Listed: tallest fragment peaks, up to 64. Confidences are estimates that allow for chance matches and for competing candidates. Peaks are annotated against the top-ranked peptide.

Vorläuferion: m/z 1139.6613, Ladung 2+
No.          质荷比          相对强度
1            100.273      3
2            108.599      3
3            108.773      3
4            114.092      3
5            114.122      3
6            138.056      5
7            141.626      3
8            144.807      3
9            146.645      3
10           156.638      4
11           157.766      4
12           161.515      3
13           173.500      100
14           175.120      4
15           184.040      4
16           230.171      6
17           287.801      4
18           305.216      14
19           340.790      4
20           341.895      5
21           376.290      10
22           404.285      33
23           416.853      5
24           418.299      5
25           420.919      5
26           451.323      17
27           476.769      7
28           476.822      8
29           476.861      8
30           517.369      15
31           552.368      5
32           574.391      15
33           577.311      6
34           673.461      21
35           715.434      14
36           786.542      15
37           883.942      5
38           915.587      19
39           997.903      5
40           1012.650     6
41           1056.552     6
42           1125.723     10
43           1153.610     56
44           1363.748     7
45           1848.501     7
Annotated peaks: whole tag (305.216) | a1+ (376.290) | b1+ (404.285) | y1+ (451.323) | b2+ (517.369) | y2+ (552.368) | b3+ (574.391) | y7++ (577.311) | b4+ (673.461) | y3+ (715.434) | b5+ (786.542) | b6+ (915.587) | b7+ (1012.650) | y6+ (1056.552) | b8+ (1125.723) | y7+ (1153.610) | y9+ (1363.748)
Assignment: (tmtpro)-VIGVLEPLPPEDYTK(tmtpro)
Confidence in the match: 99%
Competing matches: -
Mods: a TMTpro tag on the N-terminus and a TMTpro tag on K15
Molecular formula: C94[13C]14H174N18[15N]4O30
Calculated mass: 2277.3117 Da
Mass error: -1.6 ppm
Matched intensity: 55%
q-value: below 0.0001

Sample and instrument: The sample under study is from Mus musculus. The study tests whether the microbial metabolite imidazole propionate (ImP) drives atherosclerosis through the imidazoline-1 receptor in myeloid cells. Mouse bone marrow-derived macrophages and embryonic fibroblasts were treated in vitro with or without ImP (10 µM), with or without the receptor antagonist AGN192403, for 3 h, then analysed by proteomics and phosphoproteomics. Digestion of the proteins employed trypsin. MS instrument: Orbitrap Fusion | fragmentation: HCD.